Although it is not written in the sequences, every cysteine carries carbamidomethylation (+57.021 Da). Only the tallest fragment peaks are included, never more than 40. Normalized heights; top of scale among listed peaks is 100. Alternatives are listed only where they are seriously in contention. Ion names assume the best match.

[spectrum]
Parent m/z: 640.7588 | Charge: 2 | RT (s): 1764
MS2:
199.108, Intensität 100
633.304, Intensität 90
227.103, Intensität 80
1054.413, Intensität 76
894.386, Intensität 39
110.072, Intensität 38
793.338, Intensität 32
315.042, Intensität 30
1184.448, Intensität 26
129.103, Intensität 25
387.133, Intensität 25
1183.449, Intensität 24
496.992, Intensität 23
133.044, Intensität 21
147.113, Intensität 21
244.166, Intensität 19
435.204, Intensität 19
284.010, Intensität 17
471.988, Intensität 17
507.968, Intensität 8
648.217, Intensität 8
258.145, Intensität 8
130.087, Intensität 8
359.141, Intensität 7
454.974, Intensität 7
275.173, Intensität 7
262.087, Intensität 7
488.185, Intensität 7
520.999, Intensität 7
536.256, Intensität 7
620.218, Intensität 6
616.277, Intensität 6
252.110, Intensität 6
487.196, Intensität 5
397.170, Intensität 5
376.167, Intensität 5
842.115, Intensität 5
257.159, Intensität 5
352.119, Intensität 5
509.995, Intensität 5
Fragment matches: {"y1": 147.113, "y2": 275.173, "y3": 435.204, "y4": 536.256, "y5": 633.304, "y6": 793.338, "y6++": 397.170, "y7": 894.386, "y8": 1054.413, "y9": 1183.449, "b2": 227.103, "b3": 387.133, "b4": 488.185, "b5": 648.217, "y1-H2O": 129.103, "y1-NH3": 130.087, "y2-H2O": 257.159, "y2-NH3": 258.145, "y5-NH3": 616.277, "a2": 199.108, "a3": 359.141, "a5": 620.218, "int(CT)": 262.087, "int(PTCQ)": 487.196, "Imm-C(cam)": 133.044, "y9 isotope": 1184.448}
Possible identities:
1. PECTCPTCQK, probability 0.99
Modifications: only the fixed ones; Molecular formula: C49H81N15O19S3; Cleavages seen: 9 of 9; From protein: Queuine tRNA-ribosyltransferase catalytic subunit 1 (QTRT1, Q9BXR0); Species: Homo sapiens; Measured neutral mass: 1279.503 Da; Order taken from the database: none

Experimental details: Organism: Homo sapiens. Fragmentation mode: HCD.